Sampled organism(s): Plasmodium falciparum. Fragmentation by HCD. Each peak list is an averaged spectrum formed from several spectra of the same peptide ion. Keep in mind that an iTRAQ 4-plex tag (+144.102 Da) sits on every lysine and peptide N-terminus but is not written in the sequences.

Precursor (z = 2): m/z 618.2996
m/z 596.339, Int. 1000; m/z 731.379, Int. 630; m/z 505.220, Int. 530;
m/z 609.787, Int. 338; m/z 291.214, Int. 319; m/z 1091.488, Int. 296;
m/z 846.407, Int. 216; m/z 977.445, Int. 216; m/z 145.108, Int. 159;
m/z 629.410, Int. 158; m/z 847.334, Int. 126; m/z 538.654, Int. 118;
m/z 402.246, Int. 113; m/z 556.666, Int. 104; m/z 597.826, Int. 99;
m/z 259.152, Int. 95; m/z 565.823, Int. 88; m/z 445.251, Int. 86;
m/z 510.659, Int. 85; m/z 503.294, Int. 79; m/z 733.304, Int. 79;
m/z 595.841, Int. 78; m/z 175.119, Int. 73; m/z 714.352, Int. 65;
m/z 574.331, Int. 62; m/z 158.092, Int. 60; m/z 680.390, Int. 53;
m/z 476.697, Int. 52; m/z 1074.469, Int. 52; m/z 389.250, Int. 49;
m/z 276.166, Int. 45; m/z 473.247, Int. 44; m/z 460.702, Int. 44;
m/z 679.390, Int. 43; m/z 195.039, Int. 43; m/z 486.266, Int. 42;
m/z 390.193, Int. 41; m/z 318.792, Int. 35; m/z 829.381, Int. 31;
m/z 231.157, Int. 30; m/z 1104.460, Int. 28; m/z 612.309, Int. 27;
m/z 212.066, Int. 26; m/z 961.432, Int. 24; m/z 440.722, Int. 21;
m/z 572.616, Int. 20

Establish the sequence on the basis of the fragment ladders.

The 2+ precursor at m/z 618.2996 corresponds to a neutral mass of 1234.585 Da.

y ladder, starting at 19.018 for water plus a proton, read from the C-terminus:
y1 175.119: +156.101 = R
y2 276.166: +101.047 = T
y3 389.250: +113.084 = L/I
y4 503.294: +114.044 = N
y6 731.379: +228.085 = maybe M + P, or N + N; order not shown
y7 846.407: +115.028 = D
y8 977.445: +131.038 = M
Between the last y ion and the whole peptide (MH+): 258.15 = N with the terminal +144.10

b series read N-terminus first; origin at a proton (1.007):
b1 259.152: +258.145 = N with the terminal +144.10
b2 390.193: +131.041 = M
b3 505.220: +115.027 = D
b5 733.304: +228.084 = maybe M + P, or N + N; order not shown

Partial sequence: NMD(228.084 Da)NLTR. L stands for leucine or isoleucine, which have the same mass.

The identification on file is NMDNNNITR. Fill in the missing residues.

The gap of 228.084 is NN, calculated 228.086.
Its calculated mass is 1234.585 Da, and the precursor gives 1234.585.

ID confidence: secure, 99%
Ion assignments:
mz,ion
175.12,y1
276.17,y2
389.25,y3
503.29,y4
731.38,y6
846.41,y7
977.45,y8
259.15,b1
390.19,b2
505.22,b3
733.30,b5
158.09,y1-NH3
486.27,y4-NH3
714.35,y6-NH3
829.38,y7-NH3
231.16,a1
609.79,parent-NH3++
145.11,cleaved tag